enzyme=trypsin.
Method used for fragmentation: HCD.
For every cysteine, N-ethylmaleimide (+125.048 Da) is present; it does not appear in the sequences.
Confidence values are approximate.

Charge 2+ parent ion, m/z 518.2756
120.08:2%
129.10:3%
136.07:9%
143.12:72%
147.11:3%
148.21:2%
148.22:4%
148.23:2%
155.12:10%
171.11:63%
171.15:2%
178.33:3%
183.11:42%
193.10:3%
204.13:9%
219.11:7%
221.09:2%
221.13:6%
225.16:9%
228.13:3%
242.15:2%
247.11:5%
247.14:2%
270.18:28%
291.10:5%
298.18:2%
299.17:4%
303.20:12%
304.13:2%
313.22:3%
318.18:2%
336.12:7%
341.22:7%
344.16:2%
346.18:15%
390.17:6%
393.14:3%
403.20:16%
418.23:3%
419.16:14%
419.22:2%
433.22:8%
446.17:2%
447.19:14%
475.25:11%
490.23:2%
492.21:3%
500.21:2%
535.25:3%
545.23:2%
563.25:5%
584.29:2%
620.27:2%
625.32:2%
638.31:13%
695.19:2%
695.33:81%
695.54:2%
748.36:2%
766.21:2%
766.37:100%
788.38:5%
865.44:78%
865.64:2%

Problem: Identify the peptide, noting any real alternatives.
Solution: AVVAGYGDVGK (very strong)

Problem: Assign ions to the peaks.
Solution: 147.11 (y(1)), 204.13 (y(2)), 303.20 (y(3)), 418.23 (y(4)), 475.25 (y(5)), 638.31 (y(6)), 695.33 (y(7)), 766.37 (y(8)), 865.44 (y(9)), 433.22 (y(9)++), 171.11 (b(2)), 270.18 (b(3)), 341.22 (b(4)), 129.10 (y(1)-H2O), 748.36 (y(8)-H2O), 143.12 (a(2)), 313.22 (a(4)), 193.10 (internal GY-CO), 221.09 (internal GY), 228.13 (internal VAG), 336.12 (internal YGD), 393.14 (internal GYGD), 136.07 (Imm-Y)

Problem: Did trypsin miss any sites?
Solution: No.

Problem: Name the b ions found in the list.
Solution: b2, b3 and b4.

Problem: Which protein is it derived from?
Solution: Adenosylhomocysteinase (AAT19DRAFT_12912, A0A2T0AD12, Rhodotorula toruloides), residues 214 to 224 (not unique: other genes encoding it, 3).